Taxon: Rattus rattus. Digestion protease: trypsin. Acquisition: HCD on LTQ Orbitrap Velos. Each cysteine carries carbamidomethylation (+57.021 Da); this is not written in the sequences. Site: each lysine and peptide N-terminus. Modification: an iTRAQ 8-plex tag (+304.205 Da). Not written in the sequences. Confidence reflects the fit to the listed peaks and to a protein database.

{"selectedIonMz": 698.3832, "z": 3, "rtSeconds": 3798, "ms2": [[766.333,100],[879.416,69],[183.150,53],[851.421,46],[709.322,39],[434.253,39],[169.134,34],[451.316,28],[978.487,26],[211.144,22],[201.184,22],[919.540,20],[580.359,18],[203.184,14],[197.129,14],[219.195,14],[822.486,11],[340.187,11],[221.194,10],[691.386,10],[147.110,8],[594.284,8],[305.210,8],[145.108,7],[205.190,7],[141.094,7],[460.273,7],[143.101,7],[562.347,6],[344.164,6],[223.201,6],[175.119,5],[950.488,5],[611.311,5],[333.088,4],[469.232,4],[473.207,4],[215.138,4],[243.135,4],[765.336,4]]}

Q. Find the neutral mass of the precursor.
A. The expression (m/z − 1.00728) × 3 evaluates to 2092.128 Da.

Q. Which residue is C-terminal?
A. Lysine, i.e. K.

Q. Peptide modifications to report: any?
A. No reportable modification.

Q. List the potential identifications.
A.
  ECDGIVPVPLEEK (high)

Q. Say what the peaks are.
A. 766.333 b4, 879.416 b5, 183.150 internal-PL-28, 851.421 a5, 434.253 b1, 169.134 internal-VP-28, 451.316 y1, 978.487 b6, 211.144 internal-PL, 919.540 y5, 580.359 y2, 197.129 internal-VP, 822.486 y4, 340.187 internal-PLE, 691.386 y3-18, 594.284 b2, 305.210 intact tag, 460.273 y5^2, 562.347 y2-18, 950.488 a6, 333.088 internal-CDG, 469.232 internal-PLEE, 215.138 internal-LE-28, 243.135 internal-LE